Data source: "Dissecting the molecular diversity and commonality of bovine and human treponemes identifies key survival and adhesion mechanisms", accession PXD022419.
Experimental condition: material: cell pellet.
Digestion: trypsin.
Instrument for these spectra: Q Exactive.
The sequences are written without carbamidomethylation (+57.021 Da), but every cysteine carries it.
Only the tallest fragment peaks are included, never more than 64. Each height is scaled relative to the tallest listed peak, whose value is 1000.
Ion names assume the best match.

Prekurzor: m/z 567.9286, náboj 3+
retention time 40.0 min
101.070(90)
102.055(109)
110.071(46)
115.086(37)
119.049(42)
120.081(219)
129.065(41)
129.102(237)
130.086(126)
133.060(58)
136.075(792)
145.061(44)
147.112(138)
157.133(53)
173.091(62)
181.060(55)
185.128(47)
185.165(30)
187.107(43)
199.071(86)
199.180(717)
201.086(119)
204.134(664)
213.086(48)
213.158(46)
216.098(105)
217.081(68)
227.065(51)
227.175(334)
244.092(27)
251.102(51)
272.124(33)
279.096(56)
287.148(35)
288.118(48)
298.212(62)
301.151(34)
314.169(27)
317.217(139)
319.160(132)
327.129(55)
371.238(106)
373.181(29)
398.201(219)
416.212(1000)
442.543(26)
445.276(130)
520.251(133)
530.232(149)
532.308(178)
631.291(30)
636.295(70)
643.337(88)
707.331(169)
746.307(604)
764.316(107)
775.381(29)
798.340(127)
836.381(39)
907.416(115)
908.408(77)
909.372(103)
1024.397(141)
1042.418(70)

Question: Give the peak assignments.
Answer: 147.112 = y1 | 204.134 = y2 | 317.217 = y3 | 445.276 = y5 | 532.308 = y6 | 764.316 = b6 | 1042.418 = b8 | 129.102 = y1-H2O | 130.086 = y1-NH3 | 187.107 = y2-NH3 | 643.337 = y7-NH3 | 227.065 = b2-H2O | 530.232 = b4-H2O | 746.307 = b6-H2O | 909.372 = b7-H2O | 1024.397 = b8-H2O | 102.055 = a1 | 217.081 = a2 | 129.065 = int GA | 145.061 = int SG | 157.133 = int AI-CO | 185.128 = int AI | 216.098 = int QS | 244.092 = int DQ | 251.102 = int DY-CO | 279.096 = int DY | 373.181 = int RTD | 520.251 = int DFRT | 101.070 = imm. Q | 120.081 = imm. F | 136.075 = imm. Y

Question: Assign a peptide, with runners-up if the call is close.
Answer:
#1 EDFRTDYDQSGAIGK: 0.99
Likely co-fragmented peptide: LLAEAGYPDGK [z=2] - 227.175 = b2 | 298.212 = b3 | 319.160 = y3 | 416.212 = y4 | 636.295 = y6 | 707.331 = y7 | 836.381 = y8 | 907.416 = y9